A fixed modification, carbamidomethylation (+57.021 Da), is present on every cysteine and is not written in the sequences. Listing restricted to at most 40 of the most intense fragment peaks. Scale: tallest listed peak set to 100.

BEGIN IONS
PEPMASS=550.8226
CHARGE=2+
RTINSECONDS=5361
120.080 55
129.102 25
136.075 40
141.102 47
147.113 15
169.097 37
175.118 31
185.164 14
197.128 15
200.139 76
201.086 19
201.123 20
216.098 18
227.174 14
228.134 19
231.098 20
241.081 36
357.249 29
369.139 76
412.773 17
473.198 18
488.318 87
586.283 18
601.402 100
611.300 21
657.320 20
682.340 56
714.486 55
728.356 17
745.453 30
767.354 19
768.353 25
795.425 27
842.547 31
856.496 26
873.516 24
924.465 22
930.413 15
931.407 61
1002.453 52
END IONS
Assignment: EEQILSLIR
Assignment confidence: highly likely
Could also be: -
Modified residues: none | Calculated monoisotopic mass: 1099.6237 Da | Bonds covered: 5 of 8 | From protein: Endoribonuclease LACTB2 (Lactb2, A0A3L7I950) | Species: Cricetulus griseus | Precursor neutral mass: 1099.631 Da | Order taken from the database: S6-I8
Explained peaks: 175.118 y_1, 231.098 a_2, 241.081 b_2-H2O, 369.139 b_3-H2O, 412.773 y_7-H2O++, 488.318 y_4, 601.402 y_5, 682.340 b_6-H2O, 714.486 y_6, 795.425 b_7-H2O, 842.547 y_7

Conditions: organism=Cricetulus griseus. The study asks how lowering culture temperature changes the proteome of a monoclonal antibody-producing CHO-K1 cell line. Shake-flask cultures were grown at 37 °C, and after 48 h some flasks were shifted to 31 °C while the others stayed at 37 °C. Cells were sampled for label-free LC-MS/MS proteomics. Cells were lysed in RIPA buffer with sonication, then digested with trypsin by semi-automated SP3. Peptides were separated by nano C18 reversed-phase LC with a 150 min gradient and analysed by Orbitrap DDA (top 20 HCD) in positive mode. Recorded for this sample: strain: CHO-K1 (monoclonal antibody producing); material: cells; medium: SFM-II; treatment: temperature shift to 31 °C. Enzyme: trypsin. Spectra were acquired by HCD fragmentation; the instrument was Orbitrap Eclipse.